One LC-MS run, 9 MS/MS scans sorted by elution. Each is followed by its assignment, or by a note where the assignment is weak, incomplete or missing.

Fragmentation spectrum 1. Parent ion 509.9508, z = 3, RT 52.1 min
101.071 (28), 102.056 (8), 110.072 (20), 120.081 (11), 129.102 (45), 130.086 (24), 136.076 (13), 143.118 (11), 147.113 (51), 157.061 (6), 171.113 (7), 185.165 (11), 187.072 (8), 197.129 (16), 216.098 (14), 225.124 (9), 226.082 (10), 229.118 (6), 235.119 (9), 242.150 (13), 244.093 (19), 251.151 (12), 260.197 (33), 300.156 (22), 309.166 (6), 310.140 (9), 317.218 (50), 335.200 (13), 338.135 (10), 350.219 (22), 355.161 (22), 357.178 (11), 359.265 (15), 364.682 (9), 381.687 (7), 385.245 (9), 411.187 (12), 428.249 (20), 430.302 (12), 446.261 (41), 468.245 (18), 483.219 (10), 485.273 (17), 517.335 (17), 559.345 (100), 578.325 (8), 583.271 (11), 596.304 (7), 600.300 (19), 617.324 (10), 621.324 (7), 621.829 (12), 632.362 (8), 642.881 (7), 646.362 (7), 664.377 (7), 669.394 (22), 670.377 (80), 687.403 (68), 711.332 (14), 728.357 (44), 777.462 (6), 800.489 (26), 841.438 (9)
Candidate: NEKLDQLQLEGLK - 0.99
Explained intensity: 75%; Bonds covered: 10 of 12; Precursor neutral mass: 1526.831 Da; Order taken from the database: N1-E2, K3-L4
Assigned peaks:
- 147.11: y1
- 260.20: y2
- 317.22: y3
- 446.26: y4
- 559.35: y5
- 687.40: y6
- 800.49: y7
- 642.88: y11²⁺
- 244.09: b2
- 485.27: b4
- 600.30: b5
- 728.36: b6
- 364.68: b6²⁺
- 841.44: b7
- 129.10: y1-H2O
- 130.09: y1-NH3
- 428.25: y4-H2O
- 669.39: y6-H2O
- 670.38: y6-NH3
- 335.20: y6-H2O²⁺
- 226.08: b2-H2O
- 355.16: b3-NH3
- 468.25: b4-NH3
- 583.27: b5-NH3
- 711.33: b6-NH3
- 216.10: a2
- 143.12: internal GL-CO
- 171.11: internal GL
- 187.07: internal EG
- 229.12: internal LD
- 242.15: internal QL
- 300.16: internal LEG
- 357.18: internal LDQ
- 101.07: Imm-Q
- 102.06: Imm-E

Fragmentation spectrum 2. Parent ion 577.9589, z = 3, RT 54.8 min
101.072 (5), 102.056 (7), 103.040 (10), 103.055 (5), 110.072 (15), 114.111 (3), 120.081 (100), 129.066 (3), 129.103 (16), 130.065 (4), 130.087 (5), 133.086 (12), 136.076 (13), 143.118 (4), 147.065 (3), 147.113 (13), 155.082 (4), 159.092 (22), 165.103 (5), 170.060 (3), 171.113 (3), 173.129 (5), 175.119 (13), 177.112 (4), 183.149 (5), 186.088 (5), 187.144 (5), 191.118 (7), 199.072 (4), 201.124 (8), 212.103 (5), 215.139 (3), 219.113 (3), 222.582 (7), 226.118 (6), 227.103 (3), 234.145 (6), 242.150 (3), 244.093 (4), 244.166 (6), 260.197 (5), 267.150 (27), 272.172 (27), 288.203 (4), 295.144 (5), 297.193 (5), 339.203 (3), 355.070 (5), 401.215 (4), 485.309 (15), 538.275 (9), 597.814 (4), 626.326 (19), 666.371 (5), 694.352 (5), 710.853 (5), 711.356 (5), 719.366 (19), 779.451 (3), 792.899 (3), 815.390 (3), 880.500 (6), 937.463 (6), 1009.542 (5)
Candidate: FFWGNAETLKHEPR - 0.99
Explained intensity: 57%; Bonds covered: 12 of 13; Precursor neutral mass: 1730.855 Da; Order taken from the database: N5-A6
Assigned peaks:
- 175.12: y1
- 272.17: y2
- 401.22: y3
- 538.28: y4
- 666.37: y5
- 779.45: y6
- 880.50: y7
- 1009.54: y8
- 597.81: y10²⁺
- 626.33: y11²⁺
- 719.37: y12²⁺
- 792.90: y13²⁺
- 295.14: b2
- 710.85: y12-NH3²⁺
- 267.15: a2
- 186.09: internal NA
- 187.14: internal TL-CO
- 215.14: internal TL
- 227.10: internal EP
- 102.06: Imm-E
- 110.07: Imm-H
- 120.08: Imm-F
- 159.09: Imm-W
- 711.36: y12-NH3²⁺ M+1

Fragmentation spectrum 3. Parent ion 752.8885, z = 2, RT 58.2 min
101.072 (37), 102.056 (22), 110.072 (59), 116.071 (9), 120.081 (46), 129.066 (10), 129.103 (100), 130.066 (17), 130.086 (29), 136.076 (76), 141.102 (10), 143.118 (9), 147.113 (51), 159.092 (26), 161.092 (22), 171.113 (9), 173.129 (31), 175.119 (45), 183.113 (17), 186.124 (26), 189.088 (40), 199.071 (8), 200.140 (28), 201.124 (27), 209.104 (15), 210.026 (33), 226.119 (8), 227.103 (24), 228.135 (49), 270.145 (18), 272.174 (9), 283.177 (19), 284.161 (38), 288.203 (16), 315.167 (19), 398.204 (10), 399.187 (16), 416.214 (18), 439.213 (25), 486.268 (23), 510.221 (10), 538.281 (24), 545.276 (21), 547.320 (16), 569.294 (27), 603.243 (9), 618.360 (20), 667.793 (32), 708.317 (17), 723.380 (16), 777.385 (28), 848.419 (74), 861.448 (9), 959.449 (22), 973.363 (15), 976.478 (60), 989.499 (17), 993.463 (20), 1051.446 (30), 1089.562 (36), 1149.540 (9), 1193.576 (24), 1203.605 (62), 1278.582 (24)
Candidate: TSINLQAC(cam)EELVK - 0.99
Explained intensity: 40%; Bonds covered: 7 of 12; Precursor neutral mass: 1503.762 Da; Order taken from the database: T1-S2, C8-V12
Assigned peaks:
- 147.11: y1
- 777.39: y6
- 848.42: y7
- 976.48: y8
- 1089.56: y9
- 1203.61: y10
- 189.09: b2
- 416.21: b4
- 129.10: y1-H2O
- 130.09: y1-NH3
- 959.45: y8-NH3
- 284.16: b3-H2O
- 398.20: b4-H2O
- 399.19: b4-NH3
- 161.09: a2
- 315.17: internal SIN
- 101.07: Imm-Q
- 102.06: Imm-E

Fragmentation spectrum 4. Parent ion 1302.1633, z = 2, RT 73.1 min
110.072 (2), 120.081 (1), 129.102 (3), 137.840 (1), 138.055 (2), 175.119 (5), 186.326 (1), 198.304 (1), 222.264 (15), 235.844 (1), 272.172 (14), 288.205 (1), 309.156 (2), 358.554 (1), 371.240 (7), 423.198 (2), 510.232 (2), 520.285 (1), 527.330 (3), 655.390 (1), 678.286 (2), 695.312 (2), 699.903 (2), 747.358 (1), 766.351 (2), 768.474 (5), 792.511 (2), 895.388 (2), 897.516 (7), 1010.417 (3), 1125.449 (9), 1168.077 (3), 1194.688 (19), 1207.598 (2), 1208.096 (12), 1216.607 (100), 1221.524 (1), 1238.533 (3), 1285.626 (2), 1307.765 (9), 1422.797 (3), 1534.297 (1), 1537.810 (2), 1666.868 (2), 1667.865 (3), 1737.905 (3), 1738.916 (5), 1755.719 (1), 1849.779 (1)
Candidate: AVPPNNSNAAEDDLPTVELQGVVPR via the M+1 peak - 0.90
Explained intensity: 76%; Bonds covered: 14 of 24; Precursor neutral mass: 2602.312 Da (M+1 peak); Order taken from the database: A1-V2, P4-A9, E11-D12, P15-V17, G21-V22
Assigned peaks:
- 175.12: y1
- 272.17: y2
- 371.24: y3
- 527.33: y5
- 655.39: y6
- 768.47: y7
- 897.52: y8
- 1194.69: y11
- 1307.77: y12
- 1422.80: y13
- 1666.87: y15
- 1737.91: y16
- 1168.08: y22²⁺
- 1216.61: y23²⁺
- 1207.60: y23-H2O²⁺
- 1208.10: y23-NH3²⁺
- 309.16: internal PPN
- 423.20: internal PPNN
- 510.23: internal PPNNS
- 1667.87: y15 M+1
- 1738.92: y16 M+1

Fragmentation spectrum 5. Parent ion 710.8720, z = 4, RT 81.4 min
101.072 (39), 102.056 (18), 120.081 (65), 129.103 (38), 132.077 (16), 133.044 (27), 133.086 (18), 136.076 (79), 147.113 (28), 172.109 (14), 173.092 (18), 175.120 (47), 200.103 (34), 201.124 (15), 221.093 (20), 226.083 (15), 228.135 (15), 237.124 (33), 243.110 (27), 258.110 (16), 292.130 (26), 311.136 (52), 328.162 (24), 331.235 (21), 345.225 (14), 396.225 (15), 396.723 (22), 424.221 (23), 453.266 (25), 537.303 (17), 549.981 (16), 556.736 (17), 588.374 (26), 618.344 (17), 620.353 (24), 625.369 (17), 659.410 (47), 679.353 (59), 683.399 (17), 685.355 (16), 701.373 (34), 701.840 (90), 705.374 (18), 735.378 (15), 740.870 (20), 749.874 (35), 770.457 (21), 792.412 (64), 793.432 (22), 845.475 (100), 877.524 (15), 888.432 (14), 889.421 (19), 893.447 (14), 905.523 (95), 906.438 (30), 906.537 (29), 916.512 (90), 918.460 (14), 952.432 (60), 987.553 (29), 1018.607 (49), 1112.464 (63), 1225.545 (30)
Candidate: QAQILASEAEKAEQ(deam)INQAAGEASAVLAK - 0.55; alternatively QAQILASEAEKAEQIN(deam)QAAGEASAVLAK - 0.20; alternatively QAQILASEAEKAEQINQ(deam)AAGEASAVLAK - 0.10
Too few site-determining ions to place the modification firmly.
Precursor neutral mass: 2839.459 Da
Assigned peaks (best match):
- 147.11: y1
- 331.24: y3
- 588.37: y6
- 659.41: y7
- 845.48: y9
- 916.51: y10
- 987.55: y11
- 200.10: b2
- 328.16: b3
- 625.37: b6
- 685.36: b13²⁺
- 749.87: b14²⁺
- 129.10: y1-H2O
- 201.12: y2-NH3
- 311.14: b3-NH3
- 424.22: b4-NH3
- 537.30: b5-NH3
- 740.87: b14-H2O²⁺
- 918.46: b17-H2O²⁺
- 101.07: a1
- 172.11: a2
- 258.11: internal AGE
- 102.06: Imm-E

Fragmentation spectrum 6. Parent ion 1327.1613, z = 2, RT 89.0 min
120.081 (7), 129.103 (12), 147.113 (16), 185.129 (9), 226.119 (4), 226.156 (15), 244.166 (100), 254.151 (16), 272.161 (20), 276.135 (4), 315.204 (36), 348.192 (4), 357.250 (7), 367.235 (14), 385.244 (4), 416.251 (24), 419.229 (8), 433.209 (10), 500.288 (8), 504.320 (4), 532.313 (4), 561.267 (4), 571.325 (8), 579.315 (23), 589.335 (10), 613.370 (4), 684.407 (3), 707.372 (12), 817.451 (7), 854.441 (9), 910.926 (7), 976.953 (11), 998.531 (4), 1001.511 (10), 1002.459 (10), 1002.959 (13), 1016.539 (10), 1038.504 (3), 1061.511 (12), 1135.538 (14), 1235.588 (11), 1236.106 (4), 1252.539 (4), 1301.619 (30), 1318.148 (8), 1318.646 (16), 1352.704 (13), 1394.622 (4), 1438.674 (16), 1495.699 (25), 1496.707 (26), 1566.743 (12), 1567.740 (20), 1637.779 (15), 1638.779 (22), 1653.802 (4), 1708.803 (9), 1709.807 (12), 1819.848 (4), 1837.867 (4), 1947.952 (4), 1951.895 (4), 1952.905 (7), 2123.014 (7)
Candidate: LASLFGLDQAAAGHGNEFFQYTAPK - 0.99
Explained intensity: 85%; Bonds covered: 21 of 24; Precursor neutral mass: 2652.308 Da; Order taken from the database: L1-A2, G15-E17
Assigned peaks:
- 147.11: y1
- 244.17: y2
- 315.20: y3
- 416.25: y4
- 579.32: y5
- 707.37: y6
- 854.44: y7
- 1001.51: y8
- 1301.62: y11
- 1438.67: y12
- 1495.70: y13
- 1566.74: y14
- 1637.78: y15
- 1708.80: y16
- 1951.90: y18
- 1061.51: y20²⁺
- 185.13: b2
- 272.16: b3
- 385.24: b4
- 532.31: b5
- 589.34: b6
- 817.45: b8
- 1016.54: b10
- 1352.70: b14
- 129.10: y1-H2O
- 226.16: y2-H2O
- 1819.85: y17-NH3
- 254.15: b3-H2O
- 367.24: b4-H2O
- 571.33: b6-H2O
- 684.41: b7-H2O
- 998.53: b10-H2O
- 357.25: a4
- 504.32: a5
- 1318.15: p-H2O²⁺
- 1318.65: p-NH3²⁺
- 276.14: internal FQ
- 348.19: internal SLF
- 419.23: internal ASLF
- 433.21: internal FGLD
- 120.08: Imm-F
- 1496.71: y13 M+1
- 1567.74: y14 M+1
- 1638.78: y15 M+1
- 1709.81: y16 M+1
- 1952.91: y18 M+1

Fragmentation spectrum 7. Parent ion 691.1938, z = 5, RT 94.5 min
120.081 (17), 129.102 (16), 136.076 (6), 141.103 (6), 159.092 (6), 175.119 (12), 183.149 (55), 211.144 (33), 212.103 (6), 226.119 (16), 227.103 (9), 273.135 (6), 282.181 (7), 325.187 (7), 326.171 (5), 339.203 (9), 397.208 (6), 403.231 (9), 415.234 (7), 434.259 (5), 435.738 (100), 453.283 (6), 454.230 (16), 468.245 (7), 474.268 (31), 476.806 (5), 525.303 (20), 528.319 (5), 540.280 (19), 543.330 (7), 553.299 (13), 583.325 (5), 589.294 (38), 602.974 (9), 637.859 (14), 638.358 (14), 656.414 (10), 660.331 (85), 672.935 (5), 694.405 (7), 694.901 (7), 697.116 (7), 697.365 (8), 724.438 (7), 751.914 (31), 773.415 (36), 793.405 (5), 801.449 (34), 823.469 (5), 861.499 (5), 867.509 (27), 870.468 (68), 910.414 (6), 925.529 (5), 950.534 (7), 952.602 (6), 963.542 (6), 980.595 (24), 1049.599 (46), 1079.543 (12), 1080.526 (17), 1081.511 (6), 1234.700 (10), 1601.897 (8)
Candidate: KKPIQEPEVPQIDVPNLKPIFGIPLADAVER via the M+1 peak - 0.90
Explained intensity: 80%; Bonds covered: 17 of 30; Precursor neutral mass: 3450.933 Da (M+1 peak); Order taken from the database: P3-E6, P7-E8, P10-Q11, P15-L17, K18-G22, V29-E30
Assigned peaks:
- 175.12: y1
- 403.23: y3
- 474.27: y4
- 589.29: y5
- 660.33: y6
- 773.42: y7
- 870.47: y8
- 435.74: y8²⁺
- 925.53: y17²⁺
- 129.10: b2²⁺
- 724.44: b6
- 950.53: b8
- 1049.60: b9
- 525.30: b9²⁺
- 637.86: b11²⁺
- 694.41: b12²⁺
- 751.91: b13²⁺
- 1601.90: b14
- 801.45: b14²⁺
- 963.54: b17²⁺
- 1234.70: b22²⁺
- 823.47: b22³⁺
- 183.15: internal PI-CO
- 211.14: internal PI
- 212.10: internal PN
- 226.12: internal PQ
- 227.10: internal EP
- 282.18: internal PLA
- 325.19: internal VPQ
- 326.17: internal PEV
- 339.20: internal PIQ
- 397.21: internal PLAD
- 415.23: internal PIFG
- 453.28: internal PNLK
- 454.23: internal EVPQ
- 468.25: internal PIQE
- 528.32: internal PIFGI
- 553.30: internal PQIDV
- 120.08: Imm-F
- 638.36: b11²⁺ M+1
- 694.90: b12²⁺ M+1

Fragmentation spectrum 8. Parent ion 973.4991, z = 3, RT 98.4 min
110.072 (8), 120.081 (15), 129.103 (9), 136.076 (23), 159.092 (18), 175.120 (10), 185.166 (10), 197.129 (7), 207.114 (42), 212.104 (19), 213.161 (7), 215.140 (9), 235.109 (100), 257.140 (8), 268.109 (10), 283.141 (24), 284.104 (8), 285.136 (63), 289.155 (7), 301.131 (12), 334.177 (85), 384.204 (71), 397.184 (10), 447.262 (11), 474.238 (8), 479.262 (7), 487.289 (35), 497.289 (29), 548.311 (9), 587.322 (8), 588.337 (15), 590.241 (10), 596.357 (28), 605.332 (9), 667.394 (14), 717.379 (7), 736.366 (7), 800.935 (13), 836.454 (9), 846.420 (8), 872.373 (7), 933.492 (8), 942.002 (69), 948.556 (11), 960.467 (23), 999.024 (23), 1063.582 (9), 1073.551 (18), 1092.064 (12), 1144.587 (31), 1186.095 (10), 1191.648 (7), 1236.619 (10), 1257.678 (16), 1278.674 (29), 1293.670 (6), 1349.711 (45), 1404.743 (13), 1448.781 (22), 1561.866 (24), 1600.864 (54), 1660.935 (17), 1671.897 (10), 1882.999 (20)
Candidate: AYVITGMWNPNAPVFLALNEETPKDK - 0.99
Explained intensity: 65%; Bonds covered: 19 of 25; Precursor neutral mass: 2917.475 Da; Order taken from the database: A1-Y2, P10-N11, P13-V14, P23-K26
Assigned peaks:
- 487.29: y4
- 588.34: y5
- 717.38: y6
- 846.42: y7
- 960.47: y8
- 1073.55: y9
- 1144.59: y10
- 1257.68: y11
- 1404.74: y12
- 1600.86: y14
- 800.94: y14²⁺
- 1671.90: y15
- 836.45: y15²⁺
- 1883.00: y17
- 942.00: y17²⁺
- 999.02: y18²⁺
- 1092.06: y19²⁺
- 1186.10: y21²⁺
- 1236.62: y22²⁺
- 235.11: b2
- 334.18: b3
- 447.26: b4
- 548.31: b5
- 605.33: b6
- 736.37: b7
- 129.10: y1-H2O
- 933.49: y17-NH3²⁺
- 587.32: b6-H2O
- 207.11: a2
- 185.17: internal VI-CO
- 197.13: internal PV
- 212.10: internal NP
- 213.16: internal VI
- 215.14: internal IT
- 283.14: internal PNA
- 301.13: internal WN
- 397.18: internal NPNA
- 479.26: internal PNAPV
- 120.08: Imm-F
- 136.08: Imm-Y
- 159.09: Imm-W
Likely co-fragmented peptide: FHVLVASQDFVESVLVR (2+), giving y1 175.12, b2 285.14, b3 384.20, b4 497.29, b5 596.36, b6 667.39, y8 948.56, y9 1063.58, y10 1191.65, y11 1278.67, y12 1349.71, y13 1448.78, y14 1561.87, y15 1660.94

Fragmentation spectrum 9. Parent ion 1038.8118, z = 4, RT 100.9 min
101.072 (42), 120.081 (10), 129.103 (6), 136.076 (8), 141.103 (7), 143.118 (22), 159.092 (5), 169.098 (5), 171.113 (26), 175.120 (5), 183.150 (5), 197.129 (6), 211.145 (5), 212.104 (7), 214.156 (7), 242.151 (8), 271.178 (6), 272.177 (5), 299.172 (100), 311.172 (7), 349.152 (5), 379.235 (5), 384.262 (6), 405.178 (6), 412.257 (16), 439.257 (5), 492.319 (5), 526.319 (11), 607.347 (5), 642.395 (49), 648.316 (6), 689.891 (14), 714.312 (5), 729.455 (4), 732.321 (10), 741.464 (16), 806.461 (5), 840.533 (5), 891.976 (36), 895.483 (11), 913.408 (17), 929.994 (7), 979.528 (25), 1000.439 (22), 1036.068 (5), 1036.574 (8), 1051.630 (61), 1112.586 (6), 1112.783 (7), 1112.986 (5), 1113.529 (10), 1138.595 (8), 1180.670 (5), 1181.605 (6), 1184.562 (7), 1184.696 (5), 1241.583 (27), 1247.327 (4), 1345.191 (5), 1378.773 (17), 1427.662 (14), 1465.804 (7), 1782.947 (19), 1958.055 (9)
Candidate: GLQLPAPLLDSMVEVHNKVDLVPGYSPTEPNVVPVSALR via the M+1 peak - 0.90
Explained intensity: 68%; Bonds covered: 12 of 38; Precursor neutral mass: 4151.218 Da (M+1 peak); Order taken from the database: G1-L2, P5-V22, P23-Y25, P27-T28, P30-N31, P34-L38
Assigned peaks:
- 175.12: y1
- 642.40: y6
- 741.46: y7
- 840.53: y8
- 1051.63: y10
- 526.32: y10²⁺
- 1180.67: y11
- 1378.77: y13
- 689.89: y13²⁺
- 1465.80: y14
- 1782.95: y17
- 891.98: y17²⁺
- 1247.33: y35³⁺
- 171.11: b2
- 299.17: b3
- 412.26: b4
- 143.12: a2
- 271.18: a3
- 384.26: a4
- 141.10: internal PA-CO
- 169.10: internal PA
- 183.15: internal LP-CO
- 197.13: internal VP
- 211.15: internal LP
- 212.10: internal PN
- 214.16: internal LQ-CO
- 242.15: internal LQ
- 311.17: internal PNV
- 379.24: internal LPAP
- 405.18: internal PGYS
- 439.26: internal PLLD
- 492.32: internal PAPLL
- 607.35: internal PAPLLD
- 101.07: Imm-Q
- 136.08: Imm-Y

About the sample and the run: The sample analysed here came from Homo sapiens. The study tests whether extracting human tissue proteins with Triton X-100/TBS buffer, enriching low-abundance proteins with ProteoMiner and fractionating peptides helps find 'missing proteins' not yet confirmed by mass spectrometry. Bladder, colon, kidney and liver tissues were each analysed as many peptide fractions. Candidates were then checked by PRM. Sample conditions: material: kidney tissue; method: LC-MS/MS, Q Exactive HF. The proteins underwent trypsin digestion. Spectra were acquired by HCD fragmentation.